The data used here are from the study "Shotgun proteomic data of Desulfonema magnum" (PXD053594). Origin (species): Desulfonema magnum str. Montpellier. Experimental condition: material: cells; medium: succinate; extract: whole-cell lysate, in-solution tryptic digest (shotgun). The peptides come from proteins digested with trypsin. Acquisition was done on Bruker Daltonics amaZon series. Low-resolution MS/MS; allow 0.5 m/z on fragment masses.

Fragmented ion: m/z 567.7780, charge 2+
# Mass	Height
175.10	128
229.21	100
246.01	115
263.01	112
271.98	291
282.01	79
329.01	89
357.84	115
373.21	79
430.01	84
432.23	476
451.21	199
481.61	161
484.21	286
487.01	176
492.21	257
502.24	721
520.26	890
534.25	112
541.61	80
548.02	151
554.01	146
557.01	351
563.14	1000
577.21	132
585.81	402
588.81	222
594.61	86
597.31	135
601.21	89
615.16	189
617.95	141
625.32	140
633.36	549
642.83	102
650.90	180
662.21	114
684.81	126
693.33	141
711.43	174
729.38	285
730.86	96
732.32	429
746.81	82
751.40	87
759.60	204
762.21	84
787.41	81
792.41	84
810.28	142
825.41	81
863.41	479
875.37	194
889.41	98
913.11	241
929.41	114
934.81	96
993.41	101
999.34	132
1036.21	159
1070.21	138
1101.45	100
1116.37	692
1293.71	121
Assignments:
- 175.10: y1 +R
- 246.01: y2 +A
- 520.26: y4 +NC[Carbamidomethyl]
- 633.36: y5 +I
- 732.32: y6 +V
- 863.41: y7 +M
- 432.23: y7(2+)
- 271.98: b3 +DGV
- 502.24: b5 +MV
- 729.38: b7 +IN
- 889.41: b8 +C[Carbamidomethyl]
- 484.21: b5-H2O
- 597.31: b6-H2O
- 711.43: b7-H2O
Leading candidate: DGVMVINC[Carbamidomethyl]AR
How sure: 0.99
PTMs: carbamidomethylation on C8
Molecular formula: C45H79N15O15S2
Theoretical neutral mass: 1133.5321 Da
Precursor error: +8.2 ppm
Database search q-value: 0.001
Protein match: D-3-phosphoglycerate dehydrogenase (serA2, A0A975GS90)
Position in protein: 222-231
Protein's organism: Desulfonema magnum
Precursor neutral mass: 1133.541 Da